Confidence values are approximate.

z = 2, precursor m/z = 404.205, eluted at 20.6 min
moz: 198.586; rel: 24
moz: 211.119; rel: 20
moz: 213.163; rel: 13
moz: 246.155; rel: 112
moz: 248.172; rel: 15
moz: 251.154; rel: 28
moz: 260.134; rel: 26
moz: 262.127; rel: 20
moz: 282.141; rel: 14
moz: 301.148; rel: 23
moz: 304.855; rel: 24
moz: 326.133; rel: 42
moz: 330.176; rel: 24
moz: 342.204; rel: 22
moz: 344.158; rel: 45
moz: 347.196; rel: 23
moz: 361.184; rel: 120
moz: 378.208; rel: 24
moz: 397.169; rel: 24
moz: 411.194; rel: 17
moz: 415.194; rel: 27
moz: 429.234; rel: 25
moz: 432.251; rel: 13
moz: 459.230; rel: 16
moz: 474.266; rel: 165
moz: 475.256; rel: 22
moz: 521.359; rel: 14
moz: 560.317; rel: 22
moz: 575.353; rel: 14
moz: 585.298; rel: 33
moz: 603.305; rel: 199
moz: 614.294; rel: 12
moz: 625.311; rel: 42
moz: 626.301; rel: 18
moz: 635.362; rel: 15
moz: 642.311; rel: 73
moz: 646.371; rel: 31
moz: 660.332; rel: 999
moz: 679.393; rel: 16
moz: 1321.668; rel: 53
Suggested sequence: FGELDAR - confident, 99%
PTMs: none | Calculated monoisotopic mass: 806.3923 Da | Explained intensity: 71% | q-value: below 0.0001 | Precursor neutral mass: 806.395 Da | Order taken from the database: A6-R7
Identified fragments: 660.332: y(6)+; 603.305: y(5)+; 474.266: y(4)+; 361.184: y(3)+; 246.155: y(2)+; 642.311: y(6)-H2O+; 344.158: y(3)-NH3+; 585.298: y(5)-H2O+

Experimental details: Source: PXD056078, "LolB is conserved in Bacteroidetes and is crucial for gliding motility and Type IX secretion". Material from Flavobacterium johnsoniae was analysed. Digestion was done with trypsin. Mass spectrometer used: timsTOF Pro.